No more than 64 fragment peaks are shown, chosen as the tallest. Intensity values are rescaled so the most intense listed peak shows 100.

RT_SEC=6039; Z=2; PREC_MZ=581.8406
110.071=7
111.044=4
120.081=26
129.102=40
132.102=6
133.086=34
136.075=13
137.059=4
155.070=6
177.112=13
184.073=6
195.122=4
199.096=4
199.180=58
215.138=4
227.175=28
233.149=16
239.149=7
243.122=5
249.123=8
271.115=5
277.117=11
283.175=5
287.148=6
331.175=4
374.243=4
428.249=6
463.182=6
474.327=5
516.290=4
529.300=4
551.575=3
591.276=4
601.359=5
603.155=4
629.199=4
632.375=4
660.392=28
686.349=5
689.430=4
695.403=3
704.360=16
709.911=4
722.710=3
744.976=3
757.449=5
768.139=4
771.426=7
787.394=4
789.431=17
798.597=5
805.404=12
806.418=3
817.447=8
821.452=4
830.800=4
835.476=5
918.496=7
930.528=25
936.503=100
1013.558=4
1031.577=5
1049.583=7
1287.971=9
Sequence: LLFEGEKITI [99%]
Modifications: none; Formula: C55H91N11O16; Monoisotopic mass: 1161.6645 Da; Precursor error: +1.8 ppm; Neutral mass: 1161.667 Da
Matched peaks: y1 at 132.102 | y2 at 233.149 | y4 at 474.327 | y6 at 660.392 | y7 at 789.431 | y8 at 936.503 | y9 at 1049.583 | b2 at 227.175 | b3 at 374.243 | b7 at 817.447 | b8 at 930.528 | b9 at 1031.577 | b9++ at 516.290 | y2-H2O at 215.138 | y7-H2O at 771.426 | y8-H2O at 918.496 | b9-H2O at 1013.558 | a2 at 199.180 | internal FE-CO at 249.123 | internal FE at 277.117 | internal GEKI at 428.249 | internal FEGE at 463.182 | Imm-F at 120.081

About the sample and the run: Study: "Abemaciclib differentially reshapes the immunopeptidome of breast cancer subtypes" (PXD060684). The specimen is from Homo sapiens. The study examines how the CDK4/6 inhibitor abemaciclib remodels the MHC class I immunopeptidome of breast cancer cells. This dataset covers HR+ CAMA-1 cells treated with abemaciclib or DMSO vehicle, with MHC-I associated peptides analysed by label-free LC-MS/MS. Recorded for this sample: strain: CAMA-1; material: cell line; health: breast adenocarcinoma (HR+); treatment: abemaciclib. Enzyme: none (no digestion step). Spectra from LTQ FT.